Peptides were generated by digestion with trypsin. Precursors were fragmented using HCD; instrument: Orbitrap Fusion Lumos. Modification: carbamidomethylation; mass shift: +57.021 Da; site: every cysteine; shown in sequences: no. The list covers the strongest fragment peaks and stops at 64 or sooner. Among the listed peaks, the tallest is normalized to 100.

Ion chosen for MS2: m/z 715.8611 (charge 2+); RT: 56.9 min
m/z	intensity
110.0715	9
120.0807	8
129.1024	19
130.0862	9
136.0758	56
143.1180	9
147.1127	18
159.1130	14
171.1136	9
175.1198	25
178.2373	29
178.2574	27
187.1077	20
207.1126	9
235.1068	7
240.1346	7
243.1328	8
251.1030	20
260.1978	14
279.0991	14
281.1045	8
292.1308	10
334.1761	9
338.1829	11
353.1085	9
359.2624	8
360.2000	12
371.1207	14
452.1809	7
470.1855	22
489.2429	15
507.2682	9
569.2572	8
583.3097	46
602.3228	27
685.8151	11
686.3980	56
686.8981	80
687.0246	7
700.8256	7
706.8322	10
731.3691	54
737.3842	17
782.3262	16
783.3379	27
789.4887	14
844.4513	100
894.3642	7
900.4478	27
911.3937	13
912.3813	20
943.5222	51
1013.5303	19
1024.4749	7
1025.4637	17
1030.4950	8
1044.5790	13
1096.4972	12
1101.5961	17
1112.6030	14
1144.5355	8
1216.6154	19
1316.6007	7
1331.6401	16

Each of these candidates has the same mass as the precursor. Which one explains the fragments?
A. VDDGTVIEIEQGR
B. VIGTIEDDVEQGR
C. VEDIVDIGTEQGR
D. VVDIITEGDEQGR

Pick A, VDDGTVIEIEQGR. Matching b and y ions: 11 for A, 4 for B, 4 for C and 4 for D.

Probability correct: 99%
Peak assignments:
y1	175.1198
y3	360.2000
y4	489.2429
y5	602.3228
y6	731.3691
y7	844.4513
y8	943.5222
y9	1044.5790
y10	1101.5961
y11	1216.6154
y12	1331.6401
b5-H2O	470.1855
b6-H2O	569.2572
a2	187.1077